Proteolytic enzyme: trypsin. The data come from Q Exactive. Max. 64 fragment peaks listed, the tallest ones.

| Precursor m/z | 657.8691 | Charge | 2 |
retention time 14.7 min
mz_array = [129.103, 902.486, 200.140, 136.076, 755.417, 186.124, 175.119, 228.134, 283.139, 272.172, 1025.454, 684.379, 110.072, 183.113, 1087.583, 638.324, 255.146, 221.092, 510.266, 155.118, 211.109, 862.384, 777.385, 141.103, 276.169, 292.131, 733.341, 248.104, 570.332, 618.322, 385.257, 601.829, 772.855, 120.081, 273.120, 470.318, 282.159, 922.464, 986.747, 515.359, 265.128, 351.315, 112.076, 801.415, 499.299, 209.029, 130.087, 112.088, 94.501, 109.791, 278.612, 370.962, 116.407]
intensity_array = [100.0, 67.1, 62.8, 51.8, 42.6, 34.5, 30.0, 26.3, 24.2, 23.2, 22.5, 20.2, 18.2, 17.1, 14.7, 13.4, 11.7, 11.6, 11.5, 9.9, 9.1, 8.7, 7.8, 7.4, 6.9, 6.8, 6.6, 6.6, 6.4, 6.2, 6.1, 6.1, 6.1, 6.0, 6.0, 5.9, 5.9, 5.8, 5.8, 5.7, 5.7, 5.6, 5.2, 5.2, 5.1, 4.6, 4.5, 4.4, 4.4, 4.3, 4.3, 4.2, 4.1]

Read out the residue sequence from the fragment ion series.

Precursor: m/z 657.8691; charge: 2+; neutral mass: 1313.724 Da.

y series read C-terminus first; origin at water plus a proton (19.018):
y1 175.119: +156.101 = R
y2 272.172: +97.053 = P
y3 385.257: +113.085 = L/I
y4 499.299: +114.042 = N
y5 570.332: +71.033 = A
y6 684.379: +114.047 = N
y7 755.417: +71.038 = A
y8 902.486: +147.069 = F
Delta mass, final y ion to intact peptide (MH+): 412.24 = residues left unassigned

That gives [gap 412.24]FANANLPR; these steps do not settle the rest. L is written for L/I.

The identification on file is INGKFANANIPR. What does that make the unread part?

412.24: INGK, 412.243 by calculation
Total: 1313.720 Da calculated, 1313.724 Da from the precursor.

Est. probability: 0.99
Interpreted peaks:
902.486 → y8
200.140 → a2
755.417 → y7
186.124 → internal-GK
175.119 → y1
228.134 → b2
272.172 → y2
684.379 → y6
255.146 → y2-NH3
211.109 → b2-NH3
276.169 → internal-KF
570.332 → y5
385.257 → y3
120.081 → imm. F
499.299 → y4
112.088 → imm. R-NH3